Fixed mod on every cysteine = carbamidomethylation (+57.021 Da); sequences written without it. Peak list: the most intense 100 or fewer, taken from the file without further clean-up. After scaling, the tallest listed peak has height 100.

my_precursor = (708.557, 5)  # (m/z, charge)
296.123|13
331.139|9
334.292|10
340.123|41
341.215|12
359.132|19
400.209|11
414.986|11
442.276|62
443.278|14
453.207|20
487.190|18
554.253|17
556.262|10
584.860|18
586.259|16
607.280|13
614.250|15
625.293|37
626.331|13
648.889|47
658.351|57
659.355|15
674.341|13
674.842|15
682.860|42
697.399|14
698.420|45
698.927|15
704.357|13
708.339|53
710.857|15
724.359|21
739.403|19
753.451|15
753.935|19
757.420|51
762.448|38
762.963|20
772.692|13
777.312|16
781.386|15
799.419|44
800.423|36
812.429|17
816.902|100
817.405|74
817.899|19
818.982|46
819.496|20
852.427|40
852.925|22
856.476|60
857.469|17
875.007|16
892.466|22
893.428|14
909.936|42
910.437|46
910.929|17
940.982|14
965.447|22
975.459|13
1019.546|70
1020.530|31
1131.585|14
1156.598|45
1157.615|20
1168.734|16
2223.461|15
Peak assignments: {"442.28": "y_4", "658.35": "y_6 +SE", "757.42": "y_7 +V", "856.48": "y_8 +V", "1019.55": "y_9 +Y", "1156.60": "y_10 +H", "710.86": "y_12(2+) +TY", "816.90": "y_14(2+) +PD", "852.43": "y_15(2+) +A", "909.94": "y_16(2+) +D", "340.12": "b_3 +DSH", "453.21": "b_4 +L", "554.25": "b_5 +T", "625.29": "b_6 +A", "724.36": "b_7 +V", "781.39": "b_8 +G", "682.86": "b_13(2+)", "739.40": "b_14(2+) +L", "965.45": "y_17-NH3(2+)", "607.28": "b_6-H2O", "674.34": "b_13-NH3(2+)", "443.28": "y_4 13C", "659.36": "y_6 13C", "674.84": "b_13-NH3(2+) 13C", "817.41": "y_14(2+) 13C", "852.93": "y_15(2+) 13C", "910.44": "y_16(2+) 13C"}
Proposed peptides:
#1 DSHLTAVGKLLDNLNQDAPDTYHYVVSEPLGR picked at isotope +1 (prob. 0.75)
#2 DSHLTAVGKLLDNLN(+0.98)QDAPDTYHYVVSEPLGR (prob. 0.10)
#3 DSHLTAVGKLLDNLNQ(+0.98)DAPDTYHYVVSEPLGR (prob. 0.05)
Protein's organism: Homo sapiens

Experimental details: Origin (species): Homo sapiens. Sample details: material: urine; method: MStern blot, Q Exactive, 75 min gradient, DDA. Enzyme used for proteolysis: trypsin. Fragmentation was carried out by HCD.